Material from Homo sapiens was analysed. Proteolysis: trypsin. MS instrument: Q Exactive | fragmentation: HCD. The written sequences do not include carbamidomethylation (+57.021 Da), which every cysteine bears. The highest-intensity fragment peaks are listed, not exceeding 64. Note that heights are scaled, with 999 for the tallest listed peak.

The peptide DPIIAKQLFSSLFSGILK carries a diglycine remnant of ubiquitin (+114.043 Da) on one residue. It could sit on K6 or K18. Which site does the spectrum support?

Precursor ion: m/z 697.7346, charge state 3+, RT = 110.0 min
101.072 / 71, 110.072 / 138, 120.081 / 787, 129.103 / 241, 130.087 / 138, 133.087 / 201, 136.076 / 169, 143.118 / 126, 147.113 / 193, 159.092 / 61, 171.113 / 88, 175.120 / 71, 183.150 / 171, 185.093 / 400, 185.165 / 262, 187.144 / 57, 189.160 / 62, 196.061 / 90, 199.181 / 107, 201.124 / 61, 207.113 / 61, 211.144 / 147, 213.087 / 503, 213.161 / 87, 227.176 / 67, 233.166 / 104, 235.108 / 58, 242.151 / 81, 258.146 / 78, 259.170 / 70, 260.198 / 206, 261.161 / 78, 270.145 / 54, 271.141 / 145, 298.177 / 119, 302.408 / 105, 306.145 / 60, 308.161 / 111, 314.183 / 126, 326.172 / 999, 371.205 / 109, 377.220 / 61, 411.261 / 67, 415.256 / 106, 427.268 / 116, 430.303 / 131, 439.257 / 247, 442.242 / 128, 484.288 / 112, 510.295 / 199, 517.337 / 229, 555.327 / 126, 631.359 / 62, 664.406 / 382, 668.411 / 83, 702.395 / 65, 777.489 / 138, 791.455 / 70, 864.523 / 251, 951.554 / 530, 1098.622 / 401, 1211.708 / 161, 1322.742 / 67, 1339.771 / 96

ion(s): y6 at 664.406, y9 at 951.554 and y10 at 1098.622 | fits: K6 | does not fit: K18. The modified residue is K6: DPIIAK(gg)QLFSSLFSGILK.

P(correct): 99%
Matched peaks:
* 147.113 = y1 +K
* 260.198 = y2 +L
* 187.144 = y3^2+ +I
* 430.303 = y4 +G
* 517.337 = y5 +S
* 259.170 = y5^2+
* 664.406 = y6 +F
* 777.489 = y7 +L
* 864.523 = y8 +S
* 951.554 = y9 +S
* 1098.622 = y10 +F
* 1211.708 = y11 +L
* 1339.771 = y12 +Q
* 791.455 = y13^2+ +K(gg)
* 213.087 = b2 +DP
* 326.172 = b3 +I
* 439.257 = b4 +I
* 510.295 = b5 +A
* 129.103 = y1-H2O
* 130.087 = y1-NH3
* 1322.742 = y12-NH3
* 308.161 = b3-H2O
* 185.093 = a2
* 298.177 = a3
* 411.261 = a4
* 143.118 = GI-CO internal
* 171.113 = GI internal
* 183.150 = PI-CO internal
* 199.181 = II-CO internal
* 201.124 = SL internal
* 207.113 = FS-CO internal
* 211.144 = PI internal
* 227.176 = II internal
* 233.166 = LF-CO internal
* 235.108 = FS internal
* 242.151 = QL internal
* 258.146 = SGI internal
* 261.161 = LF internal
* 314.183 = AK(gg) internal
* 371.205 = K(gg)Q internal
* 427.268 = IAK(gg) internal
* 442.242 = AK(gg)Q internal
* 484.288 = K(gg)QL internal
* 555.327 = IAK(gg)Q internal
* 631.359 = K(gg)QLF internal
* 101.072 = imm. Q
* 120.081 = imm. F